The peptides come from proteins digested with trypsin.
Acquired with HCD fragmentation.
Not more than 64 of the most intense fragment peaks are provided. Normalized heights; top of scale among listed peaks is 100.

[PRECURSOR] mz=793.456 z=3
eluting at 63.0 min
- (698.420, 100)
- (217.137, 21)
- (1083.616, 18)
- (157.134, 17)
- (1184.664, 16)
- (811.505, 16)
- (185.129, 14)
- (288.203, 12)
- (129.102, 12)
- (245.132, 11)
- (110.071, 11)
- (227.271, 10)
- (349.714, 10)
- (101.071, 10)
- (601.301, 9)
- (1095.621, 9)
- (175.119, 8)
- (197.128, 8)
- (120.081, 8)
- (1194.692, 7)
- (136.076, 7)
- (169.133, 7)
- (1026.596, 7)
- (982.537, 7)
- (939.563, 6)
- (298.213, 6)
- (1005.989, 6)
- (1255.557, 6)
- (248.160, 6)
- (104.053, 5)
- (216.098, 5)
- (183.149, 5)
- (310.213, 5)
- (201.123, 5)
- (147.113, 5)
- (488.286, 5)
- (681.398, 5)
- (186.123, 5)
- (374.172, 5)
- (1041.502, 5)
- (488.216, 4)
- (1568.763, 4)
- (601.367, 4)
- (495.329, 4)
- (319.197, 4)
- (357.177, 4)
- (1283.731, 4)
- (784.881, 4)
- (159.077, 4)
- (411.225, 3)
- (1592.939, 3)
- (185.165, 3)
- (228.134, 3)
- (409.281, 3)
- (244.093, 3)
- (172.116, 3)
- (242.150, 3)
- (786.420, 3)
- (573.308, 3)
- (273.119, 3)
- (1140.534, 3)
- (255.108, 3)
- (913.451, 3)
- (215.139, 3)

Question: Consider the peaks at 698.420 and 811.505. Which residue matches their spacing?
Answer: The separation is 113.085, consistent with leucine or isoleucine (L/I) at residue mass 113.084.

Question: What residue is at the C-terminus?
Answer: Arginine, symbol R.

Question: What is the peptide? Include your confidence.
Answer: MLENLGKPVIVTGSQIPLAELR (0.99)

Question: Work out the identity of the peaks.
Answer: [(101.071, "Imm-Q"), (104.053, "Imm-M"), (159.077, "internal TG"), (169.133, "internal PV-CO"), (175.119, "y1"), (186.123, "internal GK"), (197.128, "internal PV"), (201.123, "internal VT"), (216.098, "internal SQ"), (217.137, "a2"), (228.134, "internal NL"), (242.150, "internal QI"), (244.093, "internal EN"), (245.132, "b2"), (255.108, "internal GSQ-H2O"), (273.119, "internal GSQ"), (288.203, "y2"), (310.213, "internal PVI"), (349.714, "y6++"), (357.177, "internal LEN"), (374.172, "b3"), (409.281, "internal PVIV"), (411.225, "internal PLAE"), (488.216, "b4"), (488.286, "y4"), (573.308, "a5"), (601.301, "b5"), (601.367, "y5"), (681.398, "y6-NH3"), (698.420, "y6"), (786.420, "b7"), (811.505, "y7"), (939.563, "y8"), (982.537, "b9"), (1026.596, "y9"), (1083.616, "y10"), (1095.621, "b10"), (1184.664, "y11"), (1194.692, "b11"), (1283.731, "y12"), (1592.939, "y15")]
Probable co-eluting peptide: ALLAGQSGISLIDHFDTSAYATK (3+), giving y1 147.113, b2 185.129, y2 248.160, b3 298.213, y3 319.197, y10 1140.534, y11 1255.557, y14 1568.763